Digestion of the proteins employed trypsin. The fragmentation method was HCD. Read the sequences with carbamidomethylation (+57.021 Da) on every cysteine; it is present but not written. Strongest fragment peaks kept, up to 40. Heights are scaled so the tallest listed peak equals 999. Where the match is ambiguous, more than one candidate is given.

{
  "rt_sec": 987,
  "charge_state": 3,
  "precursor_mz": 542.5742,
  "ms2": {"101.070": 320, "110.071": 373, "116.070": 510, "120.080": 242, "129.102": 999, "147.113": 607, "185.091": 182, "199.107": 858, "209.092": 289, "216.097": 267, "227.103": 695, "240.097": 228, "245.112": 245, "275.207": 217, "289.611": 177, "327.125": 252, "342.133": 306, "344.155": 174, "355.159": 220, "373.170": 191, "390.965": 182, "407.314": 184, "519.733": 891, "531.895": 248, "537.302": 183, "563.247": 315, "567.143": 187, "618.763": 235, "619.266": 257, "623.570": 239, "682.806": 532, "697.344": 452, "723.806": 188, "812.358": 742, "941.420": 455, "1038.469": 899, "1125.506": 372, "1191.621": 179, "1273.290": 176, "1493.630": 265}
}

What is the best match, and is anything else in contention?
(ac)-TTQQSPEDCDFKK
Match probability: 0.99

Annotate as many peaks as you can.
147.11 = y1+ +K, 275.21 = y2+ +K, 537.30 = y4+ +DF, 697.34 = y5+ +C, 812.36 = y6+ +D, 941.42 = y7+ +E, 1038.47 = y8+ +P, 519.73 = y8++, 1125.51 = y9+ +S, 563.25 = y9++, 245.11 = b2+ +(ac)-TT, 373.17 = b3+ +Q, 129.10 = y1-H2O+, 618.76 = y10-NH3++, 682.81 = y11-NH3++, 227.10 = b2-H2O+, 355.16 = b3-H2O+, 116.07 = a1+, 185.09 = internal SP, 216.10 = internal QS, 342.13 = internal PED, 344.16 = internal QQS, 101.07 = imm(Q), 120.08 = imm(F), 619.27 = y10-NH3++ iso1

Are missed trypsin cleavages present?
missed=1; after K12.

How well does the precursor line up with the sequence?
The mass error is -1.9 ppm, as the calculated m/z is 542.5752.